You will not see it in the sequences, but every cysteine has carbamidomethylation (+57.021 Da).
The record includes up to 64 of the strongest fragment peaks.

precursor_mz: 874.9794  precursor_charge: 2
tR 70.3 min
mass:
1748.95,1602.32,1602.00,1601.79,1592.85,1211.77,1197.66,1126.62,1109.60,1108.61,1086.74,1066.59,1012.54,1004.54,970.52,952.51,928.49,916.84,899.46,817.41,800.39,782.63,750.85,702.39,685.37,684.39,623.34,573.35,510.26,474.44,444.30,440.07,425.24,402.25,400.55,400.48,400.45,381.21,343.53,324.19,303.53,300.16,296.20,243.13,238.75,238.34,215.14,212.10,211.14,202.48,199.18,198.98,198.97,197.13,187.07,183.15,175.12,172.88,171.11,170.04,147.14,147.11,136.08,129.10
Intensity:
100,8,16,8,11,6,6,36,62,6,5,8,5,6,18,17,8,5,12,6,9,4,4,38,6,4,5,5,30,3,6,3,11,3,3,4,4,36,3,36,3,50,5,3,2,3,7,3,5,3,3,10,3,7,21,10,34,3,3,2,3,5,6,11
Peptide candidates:
1. [-17.0265]-QVIGELPLVDEELRR [secure, 99%]
Molecular formula: C77H129N21O25
Calculated mass: 1747.9468 Da
Error: -1.5 ppm
Share of listed intensity explained: 72%
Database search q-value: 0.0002
Species: Schistosoma mansoni
Stretches of unproven order: Q1-I3, P7-V9, L13-R14
What each peak is:
| m/z | ion |
|---|---|
| 171.11 | internal-IG |
| 175.12 | y1 |
| 183.15 | internal-LP-CO |
| 187.07 | internal-GE |
| 211.14 | internal-LP |
| 215.14 | internal-EL-CO |
| 243.13 | internal-EL |
| 296.20 | a3 |
| 300.16 | internal-IGE |
| 324.19 | b3 |
| 381.21 | b4 |
| 425.24 | internal-PLVD |
| 444.30 | y3 |
| 510.26 | b5 |
| 573.35 | y4 |
| 623.34 | b6 |
| 684.39 | y5-H2O |
| 685.37 | y5-NH3 |
| 702.39 | y5 |
| 800.39 | y6-NH3 |
| 817.41 | y6 |
| 899.46 | y7-NH3 |
| 1012.54 | y8-NH3 |
| 1108.61 | y9-H2O |
| 1109.60 | y9-NH3 |
| 1126.62 | y9 |
| 1748.95 | precursor |

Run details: The specimen is from Schistosoma mansoni. Sample conditions: material: esophageal fragment; time: adult, 45 days after mouse infection. Proteins were cut into peptides with trypsin.